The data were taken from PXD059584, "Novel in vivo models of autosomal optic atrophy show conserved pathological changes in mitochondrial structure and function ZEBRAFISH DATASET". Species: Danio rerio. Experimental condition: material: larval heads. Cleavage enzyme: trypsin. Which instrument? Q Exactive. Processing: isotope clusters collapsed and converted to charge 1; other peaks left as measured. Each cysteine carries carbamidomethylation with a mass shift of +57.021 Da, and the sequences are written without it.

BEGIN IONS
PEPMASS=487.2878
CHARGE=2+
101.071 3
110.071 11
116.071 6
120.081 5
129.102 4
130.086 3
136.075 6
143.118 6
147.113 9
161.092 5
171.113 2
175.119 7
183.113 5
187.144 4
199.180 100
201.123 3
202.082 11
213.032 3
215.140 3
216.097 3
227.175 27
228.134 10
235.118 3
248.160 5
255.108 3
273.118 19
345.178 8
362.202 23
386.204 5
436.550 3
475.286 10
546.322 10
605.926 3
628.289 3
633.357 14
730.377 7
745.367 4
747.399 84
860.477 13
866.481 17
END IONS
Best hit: IINSAINTK
Reliability: 99%
Alternatives: nothing close
Modified residues: none; Theoretical neutral mass: 972.5604 Da; Precursor error: +0.7 ppm; Matched intensity: 78%; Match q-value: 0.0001; Protein match: T-complex protein 1 subunit gamma (cct3, Q8JHI7); Position in protein: 154-162; Precursor neutral mass: 972.561 Da
Assignments: 199.180 a2+, 747.399 y7+, 227.175 b2+, 362.202 y3+, 273.118 int NSA, 633.357 y6+, 860.477 y8+, 202.082 int NS, 546.322 y5+, 475.286 y4+, 228.134 int IN, 147.113 y1+, 345.178 y3-NH3+, 730.377 y7-NH3+, 386.204 int INSA, 248.160 y2+, 129.102 y1-H2O+, 255.108 int NSA-H2O, 130.086 y1-NH3+, 216.097 int NT